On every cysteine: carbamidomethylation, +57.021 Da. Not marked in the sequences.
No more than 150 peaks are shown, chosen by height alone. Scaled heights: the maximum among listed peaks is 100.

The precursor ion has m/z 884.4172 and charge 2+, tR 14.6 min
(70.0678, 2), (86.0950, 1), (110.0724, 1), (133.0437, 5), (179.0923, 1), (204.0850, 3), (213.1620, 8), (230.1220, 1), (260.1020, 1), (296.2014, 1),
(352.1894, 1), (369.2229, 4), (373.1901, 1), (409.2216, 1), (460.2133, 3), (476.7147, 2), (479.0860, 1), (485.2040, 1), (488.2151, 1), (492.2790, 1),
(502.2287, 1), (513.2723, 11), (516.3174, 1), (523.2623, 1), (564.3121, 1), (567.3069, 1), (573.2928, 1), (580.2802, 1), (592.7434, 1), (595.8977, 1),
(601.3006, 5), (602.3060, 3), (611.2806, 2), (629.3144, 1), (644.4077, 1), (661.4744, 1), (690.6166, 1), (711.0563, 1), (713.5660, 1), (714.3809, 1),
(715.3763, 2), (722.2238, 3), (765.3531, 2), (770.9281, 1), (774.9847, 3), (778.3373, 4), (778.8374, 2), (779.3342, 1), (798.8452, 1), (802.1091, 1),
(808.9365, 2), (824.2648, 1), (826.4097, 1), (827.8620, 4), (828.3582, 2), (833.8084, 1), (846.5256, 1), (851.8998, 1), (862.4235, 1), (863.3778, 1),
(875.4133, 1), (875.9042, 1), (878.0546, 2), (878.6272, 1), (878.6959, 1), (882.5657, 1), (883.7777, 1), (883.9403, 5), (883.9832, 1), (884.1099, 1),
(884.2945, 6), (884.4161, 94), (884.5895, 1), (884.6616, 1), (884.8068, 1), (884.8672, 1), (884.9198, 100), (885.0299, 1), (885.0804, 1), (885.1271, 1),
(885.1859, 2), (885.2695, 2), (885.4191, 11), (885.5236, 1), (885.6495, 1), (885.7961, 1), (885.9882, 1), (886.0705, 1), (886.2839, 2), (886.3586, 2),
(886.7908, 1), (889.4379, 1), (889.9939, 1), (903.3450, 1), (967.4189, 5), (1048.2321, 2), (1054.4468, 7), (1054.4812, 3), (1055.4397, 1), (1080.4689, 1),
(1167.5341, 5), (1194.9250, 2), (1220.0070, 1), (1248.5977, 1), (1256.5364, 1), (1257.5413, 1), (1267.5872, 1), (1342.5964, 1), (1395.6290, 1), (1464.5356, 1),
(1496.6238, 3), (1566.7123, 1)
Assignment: IVCEVLSSDHDSGPPR - 99%
Elemental formula: C73H118N22O27S
From protein: Rhophilin associated tail protein 1 (ROPN1, F6VE27)
Measured neutral mass: 1766.820 Da
Peak labels: 70.07 immonium P, 86.10 immonium L/I, 110.07 immonium H, 133.04 immonium C(cam), 213.16 b2, 352.19 y3-NH3, 369.22 y3, 373.19 b3, 409.22 y4-NH3, 488.22 VCEV internal, 502.23 b4, 513.27 y5, 601.30 b5, 602.31 b5 isotope, 611.28 y6-NH3, 714.38 b6, 765.35 y7, 778.34 y14++, 778.84 y14++ isotope, 779.33 y14++ 2nd isotope, 827.86 y15++, 828.36 y15++ isotope, 863.38 y8-NH3, 875.41 p-H2O++, 875.90 p-NH3++, 884.42 p++, 967.42 y9, 1054.45 y10, 1167.53 y11, 1248.60 y12-H2O, 1342.60 b12, 1395.63 y13

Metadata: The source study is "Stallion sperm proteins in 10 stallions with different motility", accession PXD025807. Derived from Equus caballus. Sample conditions: material: spermatozoa; method: reversed-phase UHPLC, positive ESI, Q-TOF, auto MS/MS, label-free. The protease here was trypsin. Fragmentation by CID.